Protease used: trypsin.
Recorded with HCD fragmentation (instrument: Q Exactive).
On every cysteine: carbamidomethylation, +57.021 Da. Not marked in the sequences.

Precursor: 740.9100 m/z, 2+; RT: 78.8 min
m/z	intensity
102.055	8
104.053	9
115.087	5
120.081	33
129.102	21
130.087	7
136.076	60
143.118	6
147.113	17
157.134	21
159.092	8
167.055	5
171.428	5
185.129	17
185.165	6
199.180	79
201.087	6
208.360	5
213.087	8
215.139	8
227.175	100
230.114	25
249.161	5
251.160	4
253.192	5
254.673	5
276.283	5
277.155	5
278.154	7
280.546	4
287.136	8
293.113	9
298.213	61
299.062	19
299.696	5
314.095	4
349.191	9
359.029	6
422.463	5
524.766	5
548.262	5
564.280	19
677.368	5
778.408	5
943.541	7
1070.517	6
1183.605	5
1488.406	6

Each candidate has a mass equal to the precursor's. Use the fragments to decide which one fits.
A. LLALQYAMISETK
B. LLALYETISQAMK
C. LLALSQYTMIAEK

B (LLALYETISQAMK). b and y ions matched: 5 for A, 10 for B and 5 for C.

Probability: 99%
Fragment assignments:
m/z 102.055: E immonium
m/z 104.053: M immonium
m/z 129.102: y1-18
m/z 130.087: y1-17
m/z 136.076: Y immonium
m/z 147.113: y1
m/z 157.134: internal LA-28
m/z 185.129: internal LA
m/z 199.180: a2
m/z 215.139: internal TI
m/z 227.175: b2
m/z 249.161: internal LY-28
m/z 277.155: internal LY
m/z 278.154: y2
m/z 287.136: internal SQA
m/z 293.113: internal YE
m/z 298.213: b3
m/z 349.191: y3
m/z 564.280: y5
m/z 677.368: y6
m/z 778.408: y7
m/z 1070.517: y9
m/z 1183.605: y10